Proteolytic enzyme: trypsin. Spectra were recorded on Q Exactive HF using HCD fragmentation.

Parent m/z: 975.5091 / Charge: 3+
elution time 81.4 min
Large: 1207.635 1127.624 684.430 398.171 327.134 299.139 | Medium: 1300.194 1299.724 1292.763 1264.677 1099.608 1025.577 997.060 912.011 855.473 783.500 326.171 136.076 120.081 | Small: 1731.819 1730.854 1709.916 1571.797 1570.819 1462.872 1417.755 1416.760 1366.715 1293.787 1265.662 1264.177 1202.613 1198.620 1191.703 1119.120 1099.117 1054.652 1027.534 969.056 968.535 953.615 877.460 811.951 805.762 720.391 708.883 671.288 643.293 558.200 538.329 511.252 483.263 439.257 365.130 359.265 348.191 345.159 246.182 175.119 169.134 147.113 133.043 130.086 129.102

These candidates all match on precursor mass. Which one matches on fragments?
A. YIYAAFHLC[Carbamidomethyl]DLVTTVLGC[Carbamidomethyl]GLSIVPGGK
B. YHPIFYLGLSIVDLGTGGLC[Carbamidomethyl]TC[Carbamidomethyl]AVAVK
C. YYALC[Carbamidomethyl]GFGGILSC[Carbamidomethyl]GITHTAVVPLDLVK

The answer is YYALC[Carbamidomethyl]GFGGILSC[Carbamidomethyl]GITHTAVVPLDLVK, option C.

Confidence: almost certain
Ion assignments: 120.08 imm. F; 129.10 y1-H2O; 130.09 y1-NH3; 133.04 imm. C(cam); 136.08 imm. Y; 147.11 y1; 246.18 y2; 299.14 a2; 326.17 int. PLD; 327.13 b2; 345.16 int. ALC[Carbamidomethyl]; 348.19 int. YAL; 359.27 y3; 365.13 int. C[Carbamidomethyl]GF; 398.17 b3; 439.26 int. PLDL; 483.26 a4; 511.25 b4; 643.29 a5; 671.29 b5; 684.43 y6; 783.50 y7; 811.95 y15++; 855.47 y16++; 912.01 y17++; 953.62 y9; 997.06 y19++; 1025.58 y20++; 1054.65 y10; 1099.12 y21++; 1119.12 y22-NH3++; 1127.62 y22++; 1191.70 y11; 1198.62 y23-H2O++; 1207.64 y23++; 1264.18 y24++; 1264.68 y24++ M+1; 1292.76 y12; 1462.87 y14; 1709.92 y16